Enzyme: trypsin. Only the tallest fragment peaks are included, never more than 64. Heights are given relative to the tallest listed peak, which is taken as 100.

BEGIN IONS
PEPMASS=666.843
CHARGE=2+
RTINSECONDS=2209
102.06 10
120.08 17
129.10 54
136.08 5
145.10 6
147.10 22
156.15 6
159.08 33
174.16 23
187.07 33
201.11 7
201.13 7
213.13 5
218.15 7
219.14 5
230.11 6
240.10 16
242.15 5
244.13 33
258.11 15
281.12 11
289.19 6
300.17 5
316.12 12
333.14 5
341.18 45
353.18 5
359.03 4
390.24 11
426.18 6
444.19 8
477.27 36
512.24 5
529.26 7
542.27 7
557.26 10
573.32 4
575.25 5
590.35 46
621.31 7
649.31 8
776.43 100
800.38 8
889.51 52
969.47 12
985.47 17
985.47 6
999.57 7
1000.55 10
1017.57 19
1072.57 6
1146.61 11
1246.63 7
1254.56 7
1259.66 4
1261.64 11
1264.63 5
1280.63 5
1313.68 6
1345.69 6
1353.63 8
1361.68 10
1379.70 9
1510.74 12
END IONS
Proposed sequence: GEEQLWLSTAAK - very high, 99%
Modified residues: none
Calculated mass: 1331.6721 Da
Observed mass: 1331.671 Da
Order not shown by the fragments: G1-E2, A11-K12
Assigned peaks:
- 102.06: immonium E
- 187.07: b2
- 218.15: y2
- 230.11: internal EQ-CO
- 240.10: internal EQ-H2O
- 242.15: internal QL
- 244.13: internal TAA
- 258.11: internal EQ
- 289.19: y3
- 300.17: internal LW
- 316.12: b3
- 390.24: y4
- 477.27: y5
- 529.26: a5
- 557.26: b5
- 590.35: y6
- 776.43: y7
- 889.51: y8
- 999.57: y9-H2O
- 1000.55: y9-NH3
- 1017.57: y9
- 1146.61: y10